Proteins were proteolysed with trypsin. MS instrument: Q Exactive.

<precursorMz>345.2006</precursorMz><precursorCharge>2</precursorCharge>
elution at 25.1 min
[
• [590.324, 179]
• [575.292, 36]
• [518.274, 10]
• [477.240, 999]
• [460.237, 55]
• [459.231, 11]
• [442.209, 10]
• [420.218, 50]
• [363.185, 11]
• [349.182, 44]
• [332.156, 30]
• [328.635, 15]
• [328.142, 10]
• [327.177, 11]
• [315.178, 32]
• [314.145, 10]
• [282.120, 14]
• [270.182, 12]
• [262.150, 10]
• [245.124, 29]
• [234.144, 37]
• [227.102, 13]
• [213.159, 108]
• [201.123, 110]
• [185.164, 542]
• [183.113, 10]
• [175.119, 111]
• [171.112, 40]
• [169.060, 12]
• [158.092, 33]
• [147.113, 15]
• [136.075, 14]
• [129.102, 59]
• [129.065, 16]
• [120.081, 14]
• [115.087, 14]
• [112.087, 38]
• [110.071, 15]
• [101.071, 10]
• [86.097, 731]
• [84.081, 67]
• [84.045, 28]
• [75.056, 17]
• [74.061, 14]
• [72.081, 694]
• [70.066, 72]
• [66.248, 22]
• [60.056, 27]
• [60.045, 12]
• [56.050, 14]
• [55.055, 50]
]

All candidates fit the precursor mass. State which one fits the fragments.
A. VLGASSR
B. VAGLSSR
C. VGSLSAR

Candidate A. The counts of b and y ions that match are 8 for A, 5 for B and 2 for C.

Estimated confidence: confident, 99%
Labelled peaks:
m/z 60.045: immonium S
m/z 72.081: immonium V
m/z 86.097: immonium L/I
m/z 101.071: internal GA-CO
m/z 112.087: immonium R-NH3
m/z 129.065: internal GA
m/z 158.092: y1-NH3
m/z 171.112: internal LG
m/z 175.119: y1
m/z 185.164: a2
m/z 213.159: b2
m/z 245.124: y2-NH3
m/z 262.150: y2
m/z 270.182: b3
m/z 332.156: y3-NH3
m/z 349.182: y3
m/z 420.218: y4
m/z 459.231: y5-H2O
m/z 477.240: y5
m/z 590.324: y6